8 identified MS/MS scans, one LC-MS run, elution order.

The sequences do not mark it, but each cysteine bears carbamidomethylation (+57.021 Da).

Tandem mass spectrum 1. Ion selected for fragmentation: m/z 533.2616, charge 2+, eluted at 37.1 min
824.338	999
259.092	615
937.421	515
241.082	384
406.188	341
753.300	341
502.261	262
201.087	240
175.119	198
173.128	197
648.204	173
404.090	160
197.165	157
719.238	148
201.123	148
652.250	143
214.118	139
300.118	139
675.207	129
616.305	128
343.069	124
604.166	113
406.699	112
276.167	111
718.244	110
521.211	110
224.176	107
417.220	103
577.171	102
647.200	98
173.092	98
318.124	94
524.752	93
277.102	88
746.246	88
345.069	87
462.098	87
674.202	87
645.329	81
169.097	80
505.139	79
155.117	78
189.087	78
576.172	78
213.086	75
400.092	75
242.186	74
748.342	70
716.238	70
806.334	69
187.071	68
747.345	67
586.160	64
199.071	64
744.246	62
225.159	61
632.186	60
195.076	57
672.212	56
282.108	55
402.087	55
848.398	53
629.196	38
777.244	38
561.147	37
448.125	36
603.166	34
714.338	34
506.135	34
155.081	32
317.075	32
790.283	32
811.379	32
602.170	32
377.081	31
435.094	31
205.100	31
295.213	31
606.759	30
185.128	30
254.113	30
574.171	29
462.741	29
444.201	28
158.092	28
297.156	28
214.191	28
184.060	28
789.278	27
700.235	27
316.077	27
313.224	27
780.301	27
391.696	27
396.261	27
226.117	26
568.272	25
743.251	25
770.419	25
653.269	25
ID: KLATMDACR, very high, 99%
Assigned peaks: 158.092 [y1-NH3] | 175.119 [y1] | 214.191 [a2] | 224.176 [b2-H2O] | 225.159 [b2-NH3] | 242.186 [b2] | 295.213 [b3-H2O] | 313.224 [b3] | 318.124 [y2-NH3] | 396.261 [b4-H2O] | 406.188 [y3] | 521.211 [y4] | 524.752 [precursor-NH3++] | 652.250 [y5] | 714.338 [b7-NH3] | 753.300 [y6] | 806.334 [y7-H2O] | 824.338 [y7] | 937.421 [y8]

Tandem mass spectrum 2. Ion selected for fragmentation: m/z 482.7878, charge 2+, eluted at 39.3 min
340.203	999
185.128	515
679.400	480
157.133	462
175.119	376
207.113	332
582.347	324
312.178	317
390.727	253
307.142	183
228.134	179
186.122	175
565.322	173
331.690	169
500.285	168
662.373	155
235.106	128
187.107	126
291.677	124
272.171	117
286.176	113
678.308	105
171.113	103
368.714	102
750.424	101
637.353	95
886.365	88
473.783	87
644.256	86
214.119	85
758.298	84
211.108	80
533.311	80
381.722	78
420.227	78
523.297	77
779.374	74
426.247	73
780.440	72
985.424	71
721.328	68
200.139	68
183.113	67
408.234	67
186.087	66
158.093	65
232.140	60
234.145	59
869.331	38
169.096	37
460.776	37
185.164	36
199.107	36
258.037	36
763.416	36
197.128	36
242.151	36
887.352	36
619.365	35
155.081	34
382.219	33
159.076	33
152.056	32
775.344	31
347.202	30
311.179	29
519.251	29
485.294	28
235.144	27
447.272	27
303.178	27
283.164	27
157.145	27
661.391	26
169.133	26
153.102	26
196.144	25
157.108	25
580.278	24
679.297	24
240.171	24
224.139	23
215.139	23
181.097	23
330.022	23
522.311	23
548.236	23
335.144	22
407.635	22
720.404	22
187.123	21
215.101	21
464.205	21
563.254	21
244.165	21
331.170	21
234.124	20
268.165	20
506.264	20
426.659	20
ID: ALTPPGRPR, very high, 99%
Assigned peaks: 155.081 [int PG] | 157.108 [y1-H2O] | 157.133 [a2] | 158.093 [y1-NH3] | 171.113 [int TP-CO] | 175.119 [y1] | 181.097 [int TP-H2O] | 185.128 [b2] | 197.128 [int LT-H2O] | 199.107 [int TP] | 215.139 [int LT] | 268.165 [b3-H2O] | 272.171 [y2] | 283.164 [y5-NH3++] | 286.176 [b3] | 291.677 [y5++] | 331.690 [y6-NH3++] | 340.203 [y6++] | 347.202 [b7++] | 381.722 [y7-H2O++] | 390.727 [y7++] | 408.234 [int PPGR] | 447.272 [y8++] | 473.783 [precursor-H2O++] | 485.294 [y4] | 565.322 [y5-NH3] | 582.347 [y5] | 662.373 [y6-NH3] | 679.400 [y6] | 763.416 [y7-NH3] | 780.440 [y7]

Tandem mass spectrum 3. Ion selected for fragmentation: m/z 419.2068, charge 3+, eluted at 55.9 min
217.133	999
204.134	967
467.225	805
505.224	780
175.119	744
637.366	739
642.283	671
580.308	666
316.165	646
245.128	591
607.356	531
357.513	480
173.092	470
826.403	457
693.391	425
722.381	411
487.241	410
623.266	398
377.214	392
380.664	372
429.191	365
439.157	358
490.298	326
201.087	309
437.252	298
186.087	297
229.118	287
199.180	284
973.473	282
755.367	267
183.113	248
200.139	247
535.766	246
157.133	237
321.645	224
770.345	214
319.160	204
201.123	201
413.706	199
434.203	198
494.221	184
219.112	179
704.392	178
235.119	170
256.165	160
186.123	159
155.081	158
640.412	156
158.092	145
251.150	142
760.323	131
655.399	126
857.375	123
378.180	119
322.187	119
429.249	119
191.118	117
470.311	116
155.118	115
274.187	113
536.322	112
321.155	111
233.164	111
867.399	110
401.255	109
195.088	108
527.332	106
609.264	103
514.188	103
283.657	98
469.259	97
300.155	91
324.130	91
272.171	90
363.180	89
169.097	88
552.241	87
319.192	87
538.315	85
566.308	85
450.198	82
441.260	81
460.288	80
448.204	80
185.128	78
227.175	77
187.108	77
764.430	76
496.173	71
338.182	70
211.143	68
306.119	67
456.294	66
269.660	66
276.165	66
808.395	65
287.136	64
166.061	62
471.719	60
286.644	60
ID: GGAPFALHGEDGK, very high, 99%
Assigned peaks: 158.092 [a3] | 186.087 [b3] | 186.123 [y2-H2O] | 187.108 [y2-NH3] | 204.134 [y2] | 306.119 [int HGE-H2O] | 316.165 [int APF] | 319.160 [y3] | 321.645 [y6++] | 322.187 [int ALH] | 324.130 [int HGE] | 357.513 [y10+++] | 413.706 [y8++] | 429.249 [int PFAL] | 439.157 [int HGED] | 448.204 [y4] | 487.241 [y9++] | 505.224 [y5] | 535.766 [y10++] | 566.308 [int PFALH] | 642.283 [y6] | 755.367 [y7] | 826.403 [y8] | 973.473 [y9]
Another precursor seems to contribute: LDAVVYR (2+, m/z 418.24): 175.119 [y1] | 229.118 [b2] | 300.155 [b3] | 338.182 [y2] | 437.252 [y3] | 536.322 [y4] | 607.356 [y5] | 722.381 [y6]

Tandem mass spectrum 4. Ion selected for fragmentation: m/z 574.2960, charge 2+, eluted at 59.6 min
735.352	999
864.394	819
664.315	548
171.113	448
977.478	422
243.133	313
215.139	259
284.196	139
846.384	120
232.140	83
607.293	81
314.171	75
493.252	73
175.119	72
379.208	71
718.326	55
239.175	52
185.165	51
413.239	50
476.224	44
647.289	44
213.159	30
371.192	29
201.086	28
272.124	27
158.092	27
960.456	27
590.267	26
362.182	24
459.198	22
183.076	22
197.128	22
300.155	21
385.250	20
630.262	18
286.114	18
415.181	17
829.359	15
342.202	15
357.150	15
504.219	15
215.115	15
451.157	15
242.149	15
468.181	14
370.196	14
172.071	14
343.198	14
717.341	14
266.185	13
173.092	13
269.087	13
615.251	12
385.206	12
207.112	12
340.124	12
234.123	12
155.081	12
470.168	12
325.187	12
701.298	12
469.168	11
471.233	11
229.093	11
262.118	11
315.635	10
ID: AVIEAGNNFGR, very high, 99%
Assigned peaks: 158.092 [y1-NH3] | 171.113 [b2] | 172.071 [int GN] | 173.092 [int EA-CO] | 175.119 [y1] | 183.076 [int EA-H2O] | 185.165 [int VI-CO] | 201.086 [int EA] | 213.159 [int VI] | 215.115 [y2-NH3] | 215.139 [int IE-CO] | 229.093 [int NN] | 232.140 [y2] | 234.123 [int NF-CO] | 243.133 [int IE] | 262.118 [int NF] | 266.185 [b3-H2O] | 284.196 [b3] | 286.114 [int GNN] | 314.171 [int IEA] | 342.202 [int VIE] | 357.150 [int AGNN] | 362.182 [y3-NH3] | 371.192 [int IEAG] | 379.208 [y3] | 413.239 [b4] | 476.224 [y4-NH3] | 493.252 [y4] | 590.267 [y5-NH3] | 607.293 [y5] | 647.289 [y6-NH3] | 664.315 [y6] | 718.326 [y7-NH3] | 735.352 [y7] | 846.384 [y8-H2O] | 864.394 [y8] | 960.456 [y9-NH3] | 977.478 [y9]

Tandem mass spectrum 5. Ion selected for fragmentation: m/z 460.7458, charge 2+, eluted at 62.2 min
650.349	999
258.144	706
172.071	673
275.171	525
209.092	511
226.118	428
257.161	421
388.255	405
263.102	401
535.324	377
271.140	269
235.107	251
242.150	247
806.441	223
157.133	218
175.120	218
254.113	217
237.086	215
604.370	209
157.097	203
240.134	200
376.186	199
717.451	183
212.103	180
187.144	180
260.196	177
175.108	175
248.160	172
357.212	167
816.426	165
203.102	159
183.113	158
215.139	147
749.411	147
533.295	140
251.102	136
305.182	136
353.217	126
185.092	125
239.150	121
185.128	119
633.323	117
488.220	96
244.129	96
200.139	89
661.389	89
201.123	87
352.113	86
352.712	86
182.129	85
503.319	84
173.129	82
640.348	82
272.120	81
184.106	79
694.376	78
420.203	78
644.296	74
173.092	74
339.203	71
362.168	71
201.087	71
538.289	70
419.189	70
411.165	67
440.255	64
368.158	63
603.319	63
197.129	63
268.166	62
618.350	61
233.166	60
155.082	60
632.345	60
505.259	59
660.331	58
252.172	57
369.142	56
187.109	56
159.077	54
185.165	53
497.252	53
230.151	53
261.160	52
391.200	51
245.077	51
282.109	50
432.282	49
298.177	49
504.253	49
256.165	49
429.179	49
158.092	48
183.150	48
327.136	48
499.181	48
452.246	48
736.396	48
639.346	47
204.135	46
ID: NGVDFIQK, very high, 99%
Assigned peaks: 172.071 [b2] | 254.113 [b3-NH3] | 257.161 [y2-H2O] | 258.144 [y2-NH3] | 268.166 [y4++] | 271.140 [b3] | 275.171 [y2] | 362.168 [int VDF] | 368.158 [b4-H2O] | 369.142 [b4-NH3] | 376.186 [int DFI] | 388.255 [y3] | 419.189 [int GVDF] | 535.324 [y4] | 632.345 [y5-H2O] | 633.323 [y5-NH3] | 650.349 [y5] | 749.411 [y6] | 806.441 [y7]

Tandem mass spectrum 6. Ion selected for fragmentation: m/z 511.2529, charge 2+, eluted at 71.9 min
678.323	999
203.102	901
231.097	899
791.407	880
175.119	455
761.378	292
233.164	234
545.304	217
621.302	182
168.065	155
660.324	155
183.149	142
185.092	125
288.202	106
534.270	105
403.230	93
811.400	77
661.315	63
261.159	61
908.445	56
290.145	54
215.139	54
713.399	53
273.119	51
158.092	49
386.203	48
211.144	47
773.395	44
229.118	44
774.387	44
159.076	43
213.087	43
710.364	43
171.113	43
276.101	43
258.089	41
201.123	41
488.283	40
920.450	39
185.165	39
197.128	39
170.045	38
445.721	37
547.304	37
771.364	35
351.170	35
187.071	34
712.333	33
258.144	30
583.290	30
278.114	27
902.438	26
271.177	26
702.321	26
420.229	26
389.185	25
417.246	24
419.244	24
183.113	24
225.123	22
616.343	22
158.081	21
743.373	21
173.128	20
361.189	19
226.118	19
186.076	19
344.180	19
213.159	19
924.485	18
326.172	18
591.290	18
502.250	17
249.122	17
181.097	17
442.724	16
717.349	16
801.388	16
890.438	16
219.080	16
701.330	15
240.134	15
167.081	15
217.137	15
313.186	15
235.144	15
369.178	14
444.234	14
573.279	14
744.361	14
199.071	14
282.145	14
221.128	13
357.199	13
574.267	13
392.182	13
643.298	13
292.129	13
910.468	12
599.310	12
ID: TEIGSMLDR, very high, 99%
Assigned peaks: 158.092 [y1-NH3] | 171.113 [int IG] | 175.119 [y1] | 201.123 [int LD-CO] | 203.102 [a2] | 213.087 [b2-H2O] | 219.080 [int SM] | 229.118 [int LD] | 231.097 [b2] | 240.134 [int IGS-H2O] | 258.089 [int GSM-H2O] | 258.144 [int IGS] | 273.119 [y2-NH3] | 276.101 [int GSM] | 290.145 [y2] | 326.172 [b3-H2O] | 344.180 [b3] | 386.203 [y3-NH3] | 389.185 [int IGSM] | 403.230 [y3] | 502.250 [precursor-H2O++] | 534.270 [y4] | 621.302 [y5] | 678.323 [y6] | 773.395 [y7-H2O] | 774.387 [y7-NH3] | 791.407 [y7] | 902.438 [y8-H2O] | 920.450 [y8]
Another precursor seems to contribute: LFTDGAELR (2+, m/z 511.27): 261.159 [b2] | 288.202 [y2] | 417.246 [y3] | 488.283 [y4] | 545.304 [y5] | 761.378 [y7] | 908.445 [y8]

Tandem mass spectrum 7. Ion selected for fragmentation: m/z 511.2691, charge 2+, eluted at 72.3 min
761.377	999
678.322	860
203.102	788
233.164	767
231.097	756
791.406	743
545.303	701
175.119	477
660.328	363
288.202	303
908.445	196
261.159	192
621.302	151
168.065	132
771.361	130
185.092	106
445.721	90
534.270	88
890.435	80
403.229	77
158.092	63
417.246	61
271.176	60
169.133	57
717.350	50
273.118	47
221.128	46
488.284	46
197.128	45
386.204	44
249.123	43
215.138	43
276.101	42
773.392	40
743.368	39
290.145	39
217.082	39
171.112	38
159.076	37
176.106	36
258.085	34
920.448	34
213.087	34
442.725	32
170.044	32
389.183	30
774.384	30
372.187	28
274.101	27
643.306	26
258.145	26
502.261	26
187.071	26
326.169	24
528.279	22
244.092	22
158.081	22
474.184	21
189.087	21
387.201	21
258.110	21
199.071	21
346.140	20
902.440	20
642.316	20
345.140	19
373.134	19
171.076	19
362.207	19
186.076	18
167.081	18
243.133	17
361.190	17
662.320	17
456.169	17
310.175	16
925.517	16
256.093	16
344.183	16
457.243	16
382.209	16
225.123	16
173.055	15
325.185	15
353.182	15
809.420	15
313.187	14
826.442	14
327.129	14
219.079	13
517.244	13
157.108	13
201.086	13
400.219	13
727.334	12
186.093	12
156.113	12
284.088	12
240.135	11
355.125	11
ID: LFTDGAELR, very high, 99%
Assigned peaks: 157.108 [y1-H2O] | 158.092 [y1-NH3] | 173.055 [int DG] | 175.119 [y1] | 189.087 [int TD-CO] | 199.071 [int TD-H2O] | 201.086 [int AE] | 215.138 [int EL-CO] | 217.082 [int TD] | 221.128 [int FT-CO] | 225.123 [int EL-H2O] | 233.164 [a2] | 243.133 [int EL] | 244.092 [int DGA] | 249.123 [int FT] | 256.093 [int TDG-H2O] | 258.110 [int GAE] | 261.159 [b2] | 271.176 [y2-NH3] | 274.101 [int TDG] | 288.202 [y2] | 345.140 [int TDGA] | 362.207 [b3] | 372.187 [y7-H2O++] | 373.134 [int DGAE] | 400.219 [y3-NH3] | 417.246 [y3] | 445.721 [y8-H2O++] | 488.284 [y4] | 502.261 [precursor-H2O++] | 528.279 [y5-NH3] | 545.303 [y5] | 642.316 [y6-H2O] | 643.306 [y6-NH3] | 660.328 [y6] | 743.368 [y7-H2O] | 761.377 [y7] | 890.435 [y8-H2O] | 908.445 [y8]
Another precursor seems to contribute: TEIGSMLDR (2+, m/z 511.25): 231.097 [b2] | 290.145 [y2] | 344.183 [b3] | 403.229 [y3] | 534.270 [y4] | 621.302 [y5] | 678.322 [y6] | 791.406 [y7] | 920.448 [y8]

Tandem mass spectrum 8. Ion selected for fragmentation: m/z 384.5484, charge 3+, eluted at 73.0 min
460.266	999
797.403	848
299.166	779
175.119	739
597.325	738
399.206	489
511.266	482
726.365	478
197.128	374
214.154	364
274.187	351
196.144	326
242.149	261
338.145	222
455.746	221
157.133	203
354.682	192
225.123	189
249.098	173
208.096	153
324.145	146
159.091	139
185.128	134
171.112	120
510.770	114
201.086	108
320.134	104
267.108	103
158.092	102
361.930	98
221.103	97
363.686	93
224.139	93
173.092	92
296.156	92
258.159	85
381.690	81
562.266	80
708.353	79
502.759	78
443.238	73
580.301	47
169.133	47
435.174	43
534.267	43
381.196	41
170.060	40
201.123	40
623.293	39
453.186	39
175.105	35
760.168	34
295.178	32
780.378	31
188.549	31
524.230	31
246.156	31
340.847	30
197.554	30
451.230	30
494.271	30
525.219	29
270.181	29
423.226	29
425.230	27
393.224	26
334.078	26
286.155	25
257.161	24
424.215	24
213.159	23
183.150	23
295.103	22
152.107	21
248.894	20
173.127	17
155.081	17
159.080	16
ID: LQIAEHWVR, very high, 99%
Assigned peaks: 157.133 [int IA-CO] | 158.092 [y1-NH3] | 159.091 [imm. W] | 173.092 [int AE-CO] | 175.119 [y1] | 185.128 [int IA] | 201.086 [int AE] | 214.154 [a2] | 224.139 [b2-H2O] | 225.123 [b2-NH3] | 242.149 [b2] | 249.098 [int EH-H2O] | 257.161 [y2-NH3] | 258.159 [int WV-CO] | 267.108 [int EH] | 274.187 [y2] | 286.155 [int WV] | 299.166 [y4++] | 320.134 [int AEH-H2O] | 324.145 [int HW] | 338.145 [int AEH] | 354.682 [y5-H2O++] | 363.686 [y5++] | 399.206 [y6++] | 435.174 [int EHW-H2O] | 443.238 [y3-NH3] | 451.230 [int IAEH] | 453.186 [int EHW] | 455.746 [y7++] | 460.266 [y3] | 510.770 [y8-H2O++] | 511.266 [y8-NH3++] | 580.301 [y4-NH3] | 597.325 [y4] | 708.353 [y5-H2O] | 726.365 [y5] | 780.378 [y6-NH3] | 797.403 [y6]

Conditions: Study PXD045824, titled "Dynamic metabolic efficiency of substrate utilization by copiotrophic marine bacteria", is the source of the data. The study covers Alteromonas macleodii and Ruegeria pomeroyi DSS-3. The sample: strain: DSS-3; material: cells; medium: acetate. Digestion enzyme: trypsin. The experiment used Orbitrap Fusion as its mass spectrometer.